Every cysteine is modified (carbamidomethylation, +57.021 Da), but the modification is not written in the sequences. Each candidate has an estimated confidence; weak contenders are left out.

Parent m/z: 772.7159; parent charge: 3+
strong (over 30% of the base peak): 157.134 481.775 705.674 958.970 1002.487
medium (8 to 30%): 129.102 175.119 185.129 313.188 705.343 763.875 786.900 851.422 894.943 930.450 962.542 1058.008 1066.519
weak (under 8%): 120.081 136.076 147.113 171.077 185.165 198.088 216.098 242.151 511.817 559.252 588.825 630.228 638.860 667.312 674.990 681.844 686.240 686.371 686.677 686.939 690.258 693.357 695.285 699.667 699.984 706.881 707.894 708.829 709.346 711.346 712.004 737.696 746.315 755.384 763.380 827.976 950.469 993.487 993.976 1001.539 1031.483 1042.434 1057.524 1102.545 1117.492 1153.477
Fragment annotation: {"y1": 175.12, "y5": 693.36, "y7": 962.54, "y7++": 481.78, "y9++": 588.83, "y11++": 706.88, "y12++": 786.90, "y13++": 851.42, "y14++": 894.94, "y15++": 930.45, "y16++": 958.97, "y17++": 1002.49, "y18++": 1066.52, "y18+++": 711.35, "b2": 185.13, "b3": 313.19, "y17-H2O++": 993.49, "y17-NH3++": 993.98, "y18-NH3++": 1058.01, "a2": 157.13, "internal QS-H2O": 198.09, "internal QS": 216.10, "internal LQ": 242.15, "imm. F": 120.08}
Match: ALQSGASECHVVDLREEFIR
Confidence: confident, 99%
Formula: C98H158N30O33S
Monoisotopic mass: 2315.1328 Da
Mass error: -3.0 ppm
Matched intensity: 62%
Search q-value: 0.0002
Precursor neutral mass: 2315.126 Da
Residues the ladder does not order: A1-L2, H10-V11, V12-D13, L14-R15, E16-I19

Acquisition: The protein sample was treated with trypsin for digestion. Fragmentation by HCD; spectra measured on LTQ Orbitrap Elite.